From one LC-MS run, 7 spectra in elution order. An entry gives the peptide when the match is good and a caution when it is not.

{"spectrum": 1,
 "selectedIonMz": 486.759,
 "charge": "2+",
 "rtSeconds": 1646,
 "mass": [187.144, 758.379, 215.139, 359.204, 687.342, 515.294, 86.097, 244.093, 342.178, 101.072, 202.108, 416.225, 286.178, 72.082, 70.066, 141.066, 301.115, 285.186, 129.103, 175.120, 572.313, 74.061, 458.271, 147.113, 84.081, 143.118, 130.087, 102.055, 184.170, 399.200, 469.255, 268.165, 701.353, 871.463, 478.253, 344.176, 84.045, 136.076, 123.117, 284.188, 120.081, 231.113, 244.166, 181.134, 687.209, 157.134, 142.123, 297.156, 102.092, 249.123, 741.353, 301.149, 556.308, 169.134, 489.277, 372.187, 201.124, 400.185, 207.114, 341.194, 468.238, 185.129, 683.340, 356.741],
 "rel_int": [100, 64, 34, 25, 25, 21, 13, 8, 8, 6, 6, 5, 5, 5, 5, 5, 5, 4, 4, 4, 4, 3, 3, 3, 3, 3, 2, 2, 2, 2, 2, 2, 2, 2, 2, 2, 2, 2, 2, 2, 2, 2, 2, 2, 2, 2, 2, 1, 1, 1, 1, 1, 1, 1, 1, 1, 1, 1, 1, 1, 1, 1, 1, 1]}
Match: TLAD(cam)GVPSR
Confidence: 75%
Annotation: imm. P = 70.066, imm. V = 72.082, a(1) = 74.061, imm. L/I = 86.097, int(LA-CO) = 157.134, y(1) = 175.120, int(LA) = 185.129, a(2) = 187.144, b(2) = 215.139, int(AD(cam)) = 244.093, b(3)-H2O = 268.165, b(3) = 286.178, int(AD(cam)G) = 301.115, y(3)-H2O = 341.194, y(3)-NH3 = 342.178, y(6) 2+ = 344.176, y(3) = 359.204, int(AD(cam)GV) = 400.185, y(4) = 458.271, y(5) = 515.294, y(6) = 687.342, y(7)-NH3 = 741.353, y(7) = 758.379, y(8) = 871.463

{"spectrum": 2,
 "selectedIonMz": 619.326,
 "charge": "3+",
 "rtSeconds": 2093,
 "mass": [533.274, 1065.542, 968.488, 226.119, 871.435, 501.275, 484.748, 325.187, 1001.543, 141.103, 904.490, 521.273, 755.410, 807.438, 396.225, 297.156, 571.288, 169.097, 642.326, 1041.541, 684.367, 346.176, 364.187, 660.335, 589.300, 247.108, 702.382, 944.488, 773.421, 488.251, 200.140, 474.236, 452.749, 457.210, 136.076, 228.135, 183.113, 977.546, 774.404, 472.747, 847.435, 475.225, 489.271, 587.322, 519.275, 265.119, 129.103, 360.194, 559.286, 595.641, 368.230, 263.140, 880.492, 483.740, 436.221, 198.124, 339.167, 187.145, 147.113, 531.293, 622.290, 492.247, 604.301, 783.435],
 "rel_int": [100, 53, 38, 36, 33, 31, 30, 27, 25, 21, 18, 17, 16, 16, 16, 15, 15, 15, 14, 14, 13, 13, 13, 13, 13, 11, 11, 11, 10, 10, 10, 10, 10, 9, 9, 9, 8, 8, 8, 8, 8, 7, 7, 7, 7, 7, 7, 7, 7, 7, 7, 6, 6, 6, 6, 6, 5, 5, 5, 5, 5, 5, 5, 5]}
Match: not identified

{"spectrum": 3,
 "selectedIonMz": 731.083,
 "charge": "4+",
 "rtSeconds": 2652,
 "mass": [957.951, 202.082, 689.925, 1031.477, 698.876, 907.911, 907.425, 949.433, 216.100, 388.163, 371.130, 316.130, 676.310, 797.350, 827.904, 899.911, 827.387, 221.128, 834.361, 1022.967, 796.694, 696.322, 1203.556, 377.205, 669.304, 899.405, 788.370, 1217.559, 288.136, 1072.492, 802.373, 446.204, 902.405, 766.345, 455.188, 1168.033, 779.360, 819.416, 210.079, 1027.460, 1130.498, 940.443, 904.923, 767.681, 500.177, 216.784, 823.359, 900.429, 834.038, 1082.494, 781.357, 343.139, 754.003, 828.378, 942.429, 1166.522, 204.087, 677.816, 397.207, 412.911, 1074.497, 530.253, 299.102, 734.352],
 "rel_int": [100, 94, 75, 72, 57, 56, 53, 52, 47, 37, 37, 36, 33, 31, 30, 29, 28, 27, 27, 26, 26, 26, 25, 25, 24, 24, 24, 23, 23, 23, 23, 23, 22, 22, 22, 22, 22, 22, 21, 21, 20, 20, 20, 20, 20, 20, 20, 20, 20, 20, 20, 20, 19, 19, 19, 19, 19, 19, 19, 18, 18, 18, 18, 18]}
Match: SNWEAGNTFTC(cam)SVLHEGLHNHH(ox)TEK
Confidence: 60%
Also possible: SNWEAGNTFTC(cam)SVLHEGLHNH(ox)HTEK (confidence 10%)
Localization is not certain.
Annotation (best match): b(2) = 202.082, b(3)-NH3 = 371.130, y(3) = 377.205, b(3) = 388.163, b(4)-NH3 = 500.177, y(4) = 530.253, y(11)-NH3 2+ = 669.304, y(11) 2+ = 677.816, y(12) 2+ = 734.352, y(6) = 781.357, y(21) 3+ = 802.373, y(15) 2+ = 907.425, y(16)-NH3 2+ = 949.433, y(16) 2+ = 957.951, y(17)-NH3 2+ = 1022.967, y(17) 2+ = 1031.477, y(19)-NH3 2+ = 1130.498, y(10) = 1217.559

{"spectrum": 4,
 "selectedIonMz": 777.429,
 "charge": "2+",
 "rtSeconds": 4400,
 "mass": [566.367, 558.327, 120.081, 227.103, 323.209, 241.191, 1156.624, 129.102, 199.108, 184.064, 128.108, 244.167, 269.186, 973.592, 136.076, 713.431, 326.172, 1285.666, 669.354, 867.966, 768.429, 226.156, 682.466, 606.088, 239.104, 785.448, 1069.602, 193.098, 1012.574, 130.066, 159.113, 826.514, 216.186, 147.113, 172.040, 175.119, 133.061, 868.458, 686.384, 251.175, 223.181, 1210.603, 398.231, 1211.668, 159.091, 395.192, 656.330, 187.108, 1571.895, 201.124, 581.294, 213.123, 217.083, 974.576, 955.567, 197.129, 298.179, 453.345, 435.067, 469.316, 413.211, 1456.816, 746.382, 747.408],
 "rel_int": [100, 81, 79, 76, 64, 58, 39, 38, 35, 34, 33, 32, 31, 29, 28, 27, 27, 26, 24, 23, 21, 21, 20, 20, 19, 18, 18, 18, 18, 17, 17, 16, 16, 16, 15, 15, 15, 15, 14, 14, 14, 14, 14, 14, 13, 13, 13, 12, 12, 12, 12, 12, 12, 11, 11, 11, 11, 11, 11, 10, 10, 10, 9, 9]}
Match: (ac)-LLESGGGLVQPGGSLK
Confidence: 85%
Theoretical neutral mass: 1552.8461 Da
Annotation: a(1) = 128.108, y(1)-H2O = 129.102, y(1) = 147.113, a(2) = 241.191, b(2)-H2O = 251.175, b(2) = 269.186, b(3) = 398.231, y(6) = 558.327, b(6)-H2O = 581.294, b(7) = 656.330, y(7)-NH3 = 669.354, y(7) = 686.384, p-H2O 2+ = 768.429, y(8) = 785.448, y(10) = 955.567, y(11) = 1012.574, y(12) = 1069.602, y(13) = 1156.624, y(14) = 1285.666

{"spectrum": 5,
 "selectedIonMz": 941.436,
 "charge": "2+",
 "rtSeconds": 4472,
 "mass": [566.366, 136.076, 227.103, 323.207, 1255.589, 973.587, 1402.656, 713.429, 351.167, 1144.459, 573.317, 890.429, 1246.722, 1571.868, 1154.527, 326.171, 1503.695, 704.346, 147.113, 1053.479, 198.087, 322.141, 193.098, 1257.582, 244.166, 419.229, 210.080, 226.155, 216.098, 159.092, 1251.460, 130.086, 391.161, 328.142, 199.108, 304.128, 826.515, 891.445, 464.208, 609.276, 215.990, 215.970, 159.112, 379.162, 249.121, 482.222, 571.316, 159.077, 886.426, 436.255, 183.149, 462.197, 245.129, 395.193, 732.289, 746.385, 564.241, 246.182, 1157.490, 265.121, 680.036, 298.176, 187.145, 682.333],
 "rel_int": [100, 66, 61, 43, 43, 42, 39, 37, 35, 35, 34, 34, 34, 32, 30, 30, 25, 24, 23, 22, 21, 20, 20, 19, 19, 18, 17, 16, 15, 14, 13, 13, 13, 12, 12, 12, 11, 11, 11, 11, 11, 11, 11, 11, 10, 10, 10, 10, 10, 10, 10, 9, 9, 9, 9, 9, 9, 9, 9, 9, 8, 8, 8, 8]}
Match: ASGYTFTTYWMHW(kyn)VK
Confidence: 90%
Theoretical neutral mass: 1880.8556 Da
Protein match: ScFv 6H8 protein (scFv 6H8, Q7TQM2)
Annotation: y(1)-NH3 = 130.086, imm. Y = 136.076, y(1) = 147.113, b(2) = 159.077, imm. W = 159.092, b(3)-H2O = 198.087, b(3) = 216.098, y(2) = 246.182, int(GYT-H2O) = 304.128, int(GYT) = 322.141, a(4) = 351.167, b(4) = 379.162, y(3)-NH3 = 419.229, y(3) = 436.255, b(5)-H2O = 462.197, y(4) = 573.317, b(6)-H2O = 609.276, y(5) = 704.346, y(6) = 890.429, y(7) = 1053.479, y(8) = 1154.527, y(9) = 1255.589, y(10) = 1402.656, y(11) = 1503.695

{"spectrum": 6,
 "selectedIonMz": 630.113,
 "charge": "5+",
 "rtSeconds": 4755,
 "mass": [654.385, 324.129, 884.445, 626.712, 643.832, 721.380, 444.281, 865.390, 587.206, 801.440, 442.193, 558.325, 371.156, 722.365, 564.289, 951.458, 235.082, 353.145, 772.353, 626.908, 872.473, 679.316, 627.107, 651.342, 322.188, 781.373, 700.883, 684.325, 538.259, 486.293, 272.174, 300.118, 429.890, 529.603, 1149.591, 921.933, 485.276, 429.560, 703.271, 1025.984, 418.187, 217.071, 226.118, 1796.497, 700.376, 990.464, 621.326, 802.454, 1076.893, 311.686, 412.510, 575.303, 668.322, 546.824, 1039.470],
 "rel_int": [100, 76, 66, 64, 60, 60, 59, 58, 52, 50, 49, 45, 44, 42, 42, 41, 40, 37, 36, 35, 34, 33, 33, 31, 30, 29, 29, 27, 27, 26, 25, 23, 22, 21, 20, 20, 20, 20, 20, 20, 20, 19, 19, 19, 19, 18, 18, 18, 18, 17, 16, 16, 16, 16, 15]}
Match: QPSGKGLEWLAHIWWN(deam)DDKYYNPSLK
Confidence: 85%
Theoretical neutral mass: 3145.5298 Da
Protein match: Immunoglobulin heavy variable V8-5 (Ighv8-5, A0A0A6YY60)
Annotation: b(2) = 226.118, int(LAH) = 322.188, b(4)-NH3 = 353.145, y(4) = 444.281, b(6)-NH3 = 538.259, y(5) = 558.325, y(9) 2+ = 564.289, b(11)-H2O 2+ = 575.303, p-NH3 5+ = 626.712, p-NH3 5+ isotope = 626.908, p-NH3 5+ 2nd isotope = 627.107, b(12)-H2O 2+ = 643.832, b(7)-NH3 = 651.342, y(11) 2+ = 679.316, y(16) 3+ = 684.325, b(13)-H2O 2+ = 700.376, b(13)-H2O 2+ isotope = 700.883, y(6) = 721.380, y(12) 2+ = 772.353, y(13) 2+ = 865.390, y(7) = 884.445, y(14) 2+ = 921.933, y(15) 2+ = 990.464, y(16) 2+ = 1025.984, b(11)-H2O = 1149.591

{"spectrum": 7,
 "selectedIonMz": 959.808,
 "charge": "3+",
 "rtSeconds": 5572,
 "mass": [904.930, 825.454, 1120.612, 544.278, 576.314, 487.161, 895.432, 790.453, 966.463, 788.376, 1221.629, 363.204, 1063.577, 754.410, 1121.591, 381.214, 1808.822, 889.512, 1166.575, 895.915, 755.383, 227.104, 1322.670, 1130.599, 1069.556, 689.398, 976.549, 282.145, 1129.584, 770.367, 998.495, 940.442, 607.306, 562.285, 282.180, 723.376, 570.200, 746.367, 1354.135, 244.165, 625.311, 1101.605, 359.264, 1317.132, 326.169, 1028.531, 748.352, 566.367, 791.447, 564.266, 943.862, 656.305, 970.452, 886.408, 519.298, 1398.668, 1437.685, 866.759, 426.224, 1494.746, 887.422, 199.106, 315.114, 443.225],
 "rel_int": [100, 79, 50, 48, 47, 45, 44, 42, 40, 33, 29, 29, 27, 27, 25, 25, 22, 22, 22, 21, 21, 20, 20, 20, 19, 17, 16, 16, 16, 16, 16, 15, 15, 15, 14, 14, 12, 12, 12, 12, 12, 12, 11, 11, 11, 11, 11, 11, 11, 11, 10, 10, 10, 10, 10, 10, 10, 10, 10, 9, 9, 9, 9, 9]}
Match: (ac)-TTPPSVYPLAPGC(cam)GDTTGSSVTLGC(cam)LVK
Confidence: 55%
Annotation: int(TP) = 199.106, b(2)-H2O = 227.104, int(PPS) = 282.145, int(PLA) = 282.180, y(3) = 359.264, int(PPSV) = 381.214, int(PGC(cam)GD) = 487.161, y(4) = 519.298, int(PPSVY) = 544.278, y(5) = 576.314, b(6)-H2O = 607.306, b(6) = 625.311, y(6) = 689.398, b(7)-H2O = 770.367, b(7) = 788.376, y(7) = 790.453, y(8) = 889.512, y(18)-H2O 2+ = 895.915, y(18) 2+ = 904.930, y(19) 2+ = 940.442, y(9) = 976.549, y(10) = 1063.577, b(10) = 1069.556, y(11) = 1120.612, y(12) = 1221.629, y(26) 2+ = 1317.132, y(15) = 1494.746, y(18) = 1808.822

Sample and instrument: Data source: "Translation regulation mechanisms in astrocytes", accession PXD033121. Derived from Mus musculus. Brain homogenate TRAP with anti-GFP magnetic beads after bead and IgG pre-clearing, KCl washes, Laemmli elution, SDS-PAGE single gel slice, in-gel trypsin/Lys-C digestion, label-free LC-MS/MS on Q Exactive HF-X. Cleavage enzyme: trypsin. The peptide ions were fragmented by HCD.